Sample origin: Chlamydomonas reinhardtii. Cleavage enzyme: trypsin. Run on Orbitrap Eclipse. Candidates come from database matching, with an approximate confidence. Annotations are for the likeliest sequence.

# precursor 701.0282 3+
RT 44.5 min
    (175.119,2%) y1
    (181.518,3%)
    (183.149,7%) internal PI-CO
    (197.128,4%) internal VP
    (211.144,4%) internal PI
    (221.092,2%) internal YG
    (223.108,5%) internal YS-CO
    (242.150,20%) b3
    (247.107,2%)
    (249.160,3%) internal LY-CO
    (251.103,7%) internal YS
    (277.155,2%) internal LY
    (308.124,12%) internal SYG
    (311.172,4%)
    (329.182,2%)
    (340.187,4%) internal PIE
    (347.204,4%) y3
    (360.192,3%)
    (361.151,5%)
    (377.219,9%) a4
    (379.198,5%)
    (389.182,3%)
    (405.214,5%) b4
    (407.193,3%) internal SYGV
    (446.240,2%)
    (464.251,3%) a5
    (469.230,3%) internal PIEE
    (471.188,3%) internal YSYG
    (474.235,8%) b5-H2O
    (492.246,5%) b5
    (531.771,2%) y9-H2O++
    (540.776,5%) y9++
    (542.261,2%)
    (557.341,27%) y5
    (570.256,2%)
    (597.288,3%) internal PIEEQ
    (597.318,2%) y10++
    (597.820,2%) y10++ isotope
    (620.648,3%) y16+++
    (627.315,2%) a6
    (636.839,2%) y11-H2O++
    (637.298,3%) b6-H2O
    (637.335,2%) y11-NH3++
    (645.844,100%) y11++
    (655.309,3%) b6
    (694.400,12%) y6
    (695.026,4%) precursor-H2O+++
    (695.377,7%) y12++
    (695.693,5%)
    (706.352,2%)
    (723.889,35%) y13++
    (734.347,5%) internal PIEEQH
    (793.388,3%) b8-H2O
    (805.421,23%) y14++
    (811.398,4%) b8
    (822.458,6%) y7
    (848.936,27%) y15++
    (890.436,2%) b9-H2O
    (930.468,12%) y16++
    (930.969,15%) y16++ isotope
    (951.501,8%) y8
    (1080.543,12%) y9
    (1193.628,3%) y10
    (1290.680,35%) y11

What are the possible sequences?
AGLYSYGVPIEEQHPITAR
Match confidence: 99%